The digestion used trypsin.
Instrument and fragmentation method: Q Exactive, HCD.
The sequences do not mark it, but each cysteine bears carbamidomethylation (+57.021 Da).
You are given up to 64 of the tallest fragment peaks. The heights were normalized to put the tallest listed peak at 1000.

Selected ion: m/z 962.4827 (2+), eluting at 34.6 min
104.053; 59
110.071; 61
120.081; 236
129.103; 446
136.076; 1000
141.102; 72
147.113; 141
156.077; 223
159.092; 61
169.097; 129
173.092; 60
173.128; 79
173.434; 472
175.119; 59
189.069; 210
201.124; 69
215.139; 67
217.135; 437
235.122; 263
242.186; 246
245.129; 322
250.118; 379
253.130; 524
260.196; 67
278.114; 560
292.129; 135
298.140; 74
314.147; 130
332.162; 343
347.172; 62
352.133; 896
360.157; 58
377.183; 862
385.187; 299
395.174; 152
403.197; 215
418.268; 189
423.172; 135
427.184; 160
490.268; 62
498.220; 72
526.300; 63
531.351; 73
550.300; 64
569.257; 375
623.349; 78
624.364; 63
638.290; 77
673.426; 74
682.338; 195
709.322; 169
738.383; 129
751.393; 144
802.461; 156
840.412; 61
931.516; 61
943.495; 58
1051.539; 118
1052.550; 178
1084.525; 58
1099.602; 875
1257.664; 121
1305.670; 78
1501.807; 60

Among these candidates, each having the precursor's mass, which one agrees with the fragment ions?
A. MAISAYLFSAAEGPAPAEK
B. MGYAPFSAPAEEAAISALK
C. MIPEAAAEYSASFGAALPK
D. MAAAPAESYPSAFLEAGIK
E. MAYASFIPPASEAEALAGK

Select B (MGYAPFSAPAEEAAISALK). Matched b and y ions: 2 for A, 15 for B, 3 for C, 2 for D and 1 for E.

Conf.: 99%
Identified fragments:
imm(M) 104.053
imm(F) 120.081
y1-H2O 129.103
imm(Y) 136.076
y1 147.113
b2 189.069
y2-H2O 242.186
y2 260.196
internal-GYA 292.129
internal-PAE 298.140
internal-YAP 332.162
b3 352.133
a4 395.174
internal-APFS 403.197
y4 418.268
b4 423.172
internal-PAEE 427.184
internal-PAEEA 498.220
y5 531.351
y11(2+) 550.300
internal-PAEEAA 569.257
y7 673.426
y15(2+) 751.393
y8 802.461
y9 931.516
y11 1099.602
y13 1257.664
y15 1501.807